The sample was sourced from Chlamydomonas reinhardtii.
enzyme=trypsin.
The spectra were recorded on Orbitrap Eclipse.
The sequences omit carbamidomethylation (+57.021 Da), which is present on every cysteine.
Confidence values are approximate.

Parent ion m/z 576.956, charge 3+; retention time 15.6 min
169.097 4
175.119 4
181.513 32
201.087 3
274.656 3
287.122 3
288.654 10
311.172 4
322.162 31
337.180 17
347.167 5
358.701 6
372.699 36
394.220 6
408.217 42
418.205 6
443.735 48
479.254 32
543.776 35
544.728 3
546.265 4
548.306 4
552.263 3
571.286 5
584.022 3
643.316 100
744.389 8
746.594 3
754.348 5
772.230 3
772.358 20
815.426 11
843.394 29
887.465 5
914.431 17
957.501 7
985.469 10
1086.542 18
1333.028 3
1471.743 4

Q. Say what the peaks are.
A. 175.12 y1; 347.17 y3; 418.21 y4; 546.27 y5; 643.32 y6; 322.16 y6^2+; 772.36 y7; 843.39 y8; 914.43 y9; 985.47 y10; 288.65 b6^2+; 337.18 b7^2+; 744.39 b8; 372.70 b8^2+; 815.43 b9; 443.74 b10^2+; 957.50 b11; 479.25 b11^2+; 1086.54 b12; 543.78 b12^2+; 754.35 y7-18; 169.10 int(PA); 201.09 int(AE); 311.17 int(APAA)

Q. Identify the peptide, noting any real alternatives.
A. RHGGPAPAAAAEPQAGDR
Estimated confidence: 0.99